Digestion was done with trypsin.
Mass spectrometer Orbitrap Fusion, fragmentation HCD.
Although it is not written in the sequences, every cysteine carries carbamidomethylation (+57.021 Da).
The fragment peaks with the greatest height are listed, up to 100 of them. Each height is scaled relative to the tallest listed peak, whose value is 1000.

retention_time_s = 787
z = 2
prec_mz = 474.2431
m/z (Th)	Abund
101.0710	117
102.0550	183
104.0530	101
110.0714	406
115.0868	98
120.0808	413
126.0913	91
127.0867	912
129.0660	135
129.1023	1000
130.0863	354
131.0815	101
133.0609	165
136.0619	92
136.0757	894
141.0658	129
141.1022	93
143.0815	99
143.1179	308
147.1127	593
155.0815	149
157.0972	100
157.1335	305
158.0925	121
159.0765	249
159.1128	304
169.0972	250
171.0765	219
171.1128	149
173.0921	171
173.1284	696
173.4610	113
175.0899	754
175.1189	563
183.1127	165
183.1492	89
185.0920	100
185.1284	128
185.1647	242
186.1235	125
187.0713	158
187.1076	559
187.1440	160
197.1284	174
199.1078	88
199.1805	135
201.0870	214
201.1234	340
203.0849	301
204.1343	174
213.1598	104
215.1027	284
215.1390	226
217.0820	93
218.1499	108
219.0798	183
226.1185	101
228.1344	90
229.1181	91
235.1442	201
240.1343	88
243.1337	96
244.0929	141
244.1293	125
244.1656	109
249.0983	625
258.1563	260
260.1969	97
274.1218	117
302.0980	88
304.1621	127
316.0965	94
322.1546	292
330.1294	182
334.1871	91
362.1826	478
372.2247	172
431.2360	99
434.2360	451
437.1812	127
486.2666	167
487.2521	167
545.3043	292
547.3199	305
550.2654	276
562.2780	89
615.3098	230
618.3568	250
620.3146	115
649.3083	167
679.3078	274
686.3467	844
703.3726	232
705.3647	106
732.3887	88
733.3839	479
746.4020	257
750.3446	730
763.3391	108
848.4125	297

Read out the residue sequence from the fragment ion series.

With m/z 474.2431 and charge 2+, the precursor has a neutral mass of 946.472 Da.

y series, reading in from the C-terminus, initial value water plus a proton (19.018):
y1 175.1189: +156.1011 = R
y ion 434.2360: +259.1171 = a gap that may be C(+57.02) + V, or K + M, or M + Q (this step gives no order)
y ion 547.3199: +113.0839 = L/I
y ion 618.3568: +71.0369 = A
y ion 733.3839: +115.0271 = D
y ion 848.4125: +115.0286 = D
Last y ion to whole peptide (MH+): 99.07 = V

With a proton (1.007) as the starting point, the b ladder from the N-terminus reads:
b2 215.1027: +214.0954 = a gap that may be D + V (this step gives no order)
b3 330.1294: +115.0267 = D

Reading, N- to C-terminus: VDDAL[gap 259.1171]R (unresolved stretches are given as masses). Leu and Ile weigh the same, so both are written L.

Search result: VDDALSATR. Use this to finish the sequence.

SAT weighs 259.117, for the gap of 259.1171.
The peptide's calculated mass is 946.472 Da.

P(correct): 99%
Explained peaks:
| m/z | ion |
|---|---|
| 158.0925 | y1-NH3+ |
| 175.1189 | y1+ |
| 187.1076 | a2+ |
| 215.1027 | b2+ |
| 258.1563 | y2-H2O+ |
| 330.1294 | b3+ |
| 434.2360 | y4+ |
| 547.3199 | y5+ |
| 618.3568 | y6+ |
| 733.3839 | y7+ |
| 848.4125 | y8+ |